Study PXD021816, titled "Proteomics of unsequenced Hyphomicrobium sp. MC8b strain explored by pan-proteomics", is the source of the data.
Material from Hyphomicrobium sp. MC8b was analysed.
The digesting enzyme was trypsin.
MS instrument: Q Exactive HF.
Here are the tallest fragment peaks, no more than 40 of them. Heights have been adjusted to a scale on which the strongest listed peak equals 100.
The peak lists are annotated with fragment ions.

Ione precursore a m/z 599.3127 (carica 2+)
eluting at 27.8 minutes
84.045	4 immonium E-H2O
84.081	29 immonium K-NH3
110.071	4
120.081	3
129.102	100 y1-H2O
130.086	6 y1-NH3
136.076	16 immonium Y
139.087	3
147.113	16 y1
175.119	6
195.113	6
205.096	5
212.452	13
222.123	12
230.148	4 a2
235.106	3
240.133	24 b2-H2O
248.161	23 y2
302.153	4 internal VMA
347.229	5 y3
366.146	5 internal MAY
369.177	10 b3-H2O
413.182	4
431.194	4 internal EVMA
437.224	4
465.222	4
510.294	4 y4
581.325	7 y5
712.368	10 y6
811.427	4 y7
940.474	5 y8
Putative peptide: EKEVMAYVTK
Chance of being right: 99%
PTMs: none
Precursor error: -0.2 ppm
Intensity explained: 80%
Cleavages seen: 8 of 9
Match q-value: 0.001
Measured neutral mass: 1196.611 Da